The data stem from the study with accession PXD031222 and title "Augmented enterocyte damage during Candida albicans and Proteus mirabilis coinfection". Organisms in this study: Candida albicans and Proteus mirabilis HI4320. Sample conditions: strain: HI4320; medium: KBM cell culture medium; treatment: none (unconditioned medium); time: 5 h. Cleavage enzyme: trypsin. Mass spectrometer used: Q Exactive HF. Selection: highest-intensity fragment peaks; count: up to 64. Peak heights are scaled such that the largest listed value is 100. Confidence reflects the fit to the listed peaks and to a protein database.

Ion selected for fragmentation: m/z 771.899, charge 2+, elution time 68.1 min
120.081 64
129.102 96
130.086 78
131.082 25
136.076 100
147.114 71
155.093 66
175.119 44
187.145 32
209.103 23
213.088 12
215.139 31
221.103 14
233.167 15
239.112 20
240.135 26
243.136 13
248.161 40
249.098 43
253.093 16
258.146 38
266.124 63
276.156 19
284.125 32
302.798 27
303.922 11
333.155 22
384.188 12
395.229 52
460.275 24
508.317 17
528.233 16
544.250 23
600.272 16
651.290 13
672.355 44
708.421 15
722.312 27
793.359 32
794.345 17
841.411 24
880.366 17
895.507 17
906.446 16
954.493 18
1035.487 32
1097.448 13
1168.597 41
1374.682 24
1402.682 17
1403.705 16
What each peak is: {"y1+ +K": 147.114, "y2+ +T": 248.161, "y3+ +F": 395.229, "y4+ +I": 508.317, "b2+ +HQ": 266.124, "b6+": 651.290, "b7+ +A": 722.312, "b8+ +A": 793.359, "b9+ +I": 906.446, "b10+ +E": 1035.487, "y1-H2O+": 129.102, "y1-NH3+": 130.086, "b2-NH3+": 249.098, "Imm-F": 120.081}
Rank 1: HQAEANAAIEIFTK, 99%
Calculated monoisotopic mass: 1541.7838 Da; Explained intensity: 41%; Protein: Transcription termination/antitermination protein NusA (nusA, B4F2B8); Protein positions: 355-368; Protein's organism: Proteus mirabilis; Measured neutral mass: 1541.783 Da; Order not fixed by the main ion series: H1-Q2, A3-N6